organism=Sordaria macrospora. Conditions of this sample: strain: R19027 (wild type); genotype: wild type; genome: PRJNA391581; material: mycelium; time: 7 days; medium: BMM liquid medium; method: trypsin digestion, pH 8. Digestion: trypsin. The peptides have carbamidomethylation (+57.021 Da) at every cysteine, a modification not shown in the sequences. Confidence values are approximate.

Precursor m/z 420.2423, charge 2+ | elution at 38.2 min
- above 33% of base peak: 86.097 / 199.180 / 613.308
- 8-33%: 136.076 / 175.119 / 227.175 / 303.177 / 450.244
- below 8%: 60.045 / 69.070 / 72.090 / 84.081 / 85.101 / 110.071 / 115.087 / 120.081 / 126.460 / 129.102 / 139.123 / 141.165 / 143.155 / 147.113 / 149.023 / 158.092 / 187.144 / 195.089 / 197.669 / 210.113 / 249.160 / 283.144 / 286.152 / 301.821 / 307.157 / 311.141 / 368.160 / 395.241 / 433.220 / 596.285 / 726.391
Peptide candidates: {"IIYFGAR": "99%"}
Chemical formula: C41H62N10O9
Error: -0.1 ppm
Bonds covered: 5 of 6
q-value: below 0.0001
Protein's organism: Sordaria macrospora
Residues whose order the peaks leave open: G5-A6
Assigned peaks: 86.10: immonium L/I | 613.31: y5 | 199.18: a2 | 450.24: y4 | 227.18: b2 | 136.08: immonium Y | 175.12: y1 | 303.18: y3 | 726.39: y6 | 120.08: immonium F | 283.14: int(YF-CO) | 286.15: y3-NH3 | 596.29: y5-NH3 | 158.09: y1-NH3 | 368.16: int(YFG) | 433.22: y4-NH3 | 311.14: int(YF) | 307.16: y5^2